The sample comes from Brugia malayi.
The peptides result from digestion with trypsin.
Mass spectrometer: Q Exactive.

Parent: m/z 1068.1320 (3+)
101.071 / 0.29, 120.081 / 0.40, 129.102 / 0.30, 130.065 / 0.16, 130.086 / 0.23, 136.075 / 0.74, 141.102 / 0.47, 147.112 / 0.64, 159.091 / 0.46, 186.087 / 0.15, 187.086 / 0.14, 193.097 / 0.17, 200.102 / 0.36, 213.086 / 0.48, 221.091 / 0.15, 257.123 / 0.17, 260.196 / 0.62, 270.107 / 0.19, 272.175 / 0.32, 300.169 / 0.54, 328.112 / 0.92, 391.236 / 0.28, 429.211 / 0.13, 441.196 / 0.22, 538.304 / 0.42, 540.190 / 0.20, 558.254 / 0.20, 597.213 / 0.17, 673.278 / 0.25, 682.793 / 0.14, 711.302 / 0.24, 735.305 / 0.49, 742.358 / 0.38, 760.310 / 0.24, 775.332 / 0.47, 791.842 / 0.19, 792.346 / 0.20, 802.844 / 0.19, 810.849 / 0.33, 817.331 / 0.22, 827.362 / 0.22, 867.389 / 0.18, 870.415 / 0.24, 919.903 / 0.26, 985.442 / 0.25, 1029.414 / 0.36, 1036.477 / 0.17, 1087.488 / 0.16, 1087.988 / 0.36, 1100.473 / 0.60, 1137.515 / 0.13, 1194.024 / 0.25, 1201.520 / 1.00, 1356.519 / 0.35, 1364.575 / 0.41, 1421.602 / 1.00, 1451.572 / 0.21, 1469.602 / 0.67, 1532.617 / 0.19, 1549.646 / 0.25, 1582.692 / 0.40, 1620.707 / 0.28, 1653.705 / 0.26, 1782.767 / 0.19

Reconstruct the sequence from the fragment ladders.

For precursor m/z 1068.1320 and charge 3+: neutral mass 3201.374 Da.

y ladder, starting at 19.018 for water plus a proton, read from the C-terminus:
y1 147.112: +128.094 = K
y2 260.196: +113.084 = L/I
y3 391.236: +131.040 = M
y4 538.304: +147.068 = F
y6 742.358: +204.054 = maybe G + M(+15.99); order not shown
y7 870.415: +128.057 = Q
y8 985.442: +115.027 = D
y9 1100.473: +115.031 = D
y10 1201.520: +101.047 = T
y11 1364.575: +163.055 = Y
y12 1421.602: +57.027 = G
y13 1549.646: +128.044 = Q
End of the y ladder to MH+: 1652.74 = a gap of unknown composition

b ladder from the N-terminus, baseline proton = 1.007:
b2 300.169: +299.162 = maybe L/I + W; order not shown
b3 429.211: +129.042 = E
b4 558.254: +129.043 = E
b5 673.278: +115.024 = D
b6 760.310: +87.032 = S
b7 817.331: +57.021 = G
b9 1029.414: +212.083 = maybe D + P; order not shown
b(n) 1356.519: +327.105 = a gap of unknown composition
b(n) 1469.602: +113.083 = L/I
b(n) 1582.692: +113.090 = L/I

Between the cleavages of b 1582.692 and y 1549.646, by the precursor mass: 71.05 = A

Putting the steps together: [299.162]EEDSG[212.083][327.105]LLAQGYTDDQ[204.054]FMLK. This is not a full sequence. Read L as L or I.

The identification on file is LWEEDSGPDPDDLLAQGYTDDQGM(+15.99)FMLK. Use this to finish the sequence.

299.162: LW, 299.163 by calculation
212.083: PD, 212.080 by calculation
327.105: PDD, 327.107 by calculation
204.054: GM(+15.99), 204.057 by calculation
Total: 3201.379 Da calculated, 3201.374 Da from the precursor.

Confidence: very strong, 99%
Interpreted peaks: 1201.520 = y10, 1421.602 = y12, 328.112 = int DPD, 136.075 = Imm-Y, 1469.602 = b13, 147.112 = y1, 260.196 = y2, 1100.473 = y9, 300.169 = b2, 213.086 = int PD, 775.332 = y13++, 159.091 = Imm-W, 538.304 = y4, 1364.575 = y11, 120.081 = Imm-F, 1582.692 = b14, 742.358 = y6, 200.102 = int AQ, 1087.988 = y19++ 13C, 1029.414 = b9, 1356.519 = b12, 810.849 = y14++, 272.175 = a2, 129.102 = y1-H2O, 101.071 = Imm-Q, 391.236 = y3, 1620.707 = y14, 1653.705 = b15, 1549.646 = y13, 673.278 = b5, 985.442 = y8, 760.310 = b6, 870.415 = y7, 711.302 = y12++, 130.086 = y1-NH3, 441.196 = int PDDL, 817.331 = b7, 1451.572 = b13-H2O, 540.190 = int PDPDD, 558.254 = b4, 270.107 = int GPD, 1532.617 = y13-NH3, 867.389 = y15++, 257.123 = int AQG, 1036.477 = y9-CH4SO, 193.097 = int GY-CO, 1087.488 = y19++, 221.091 = int GY, 186.087 = int QG, 682.793 = y11++, 429.211 = b3, 1137.515 = y10-CH4SO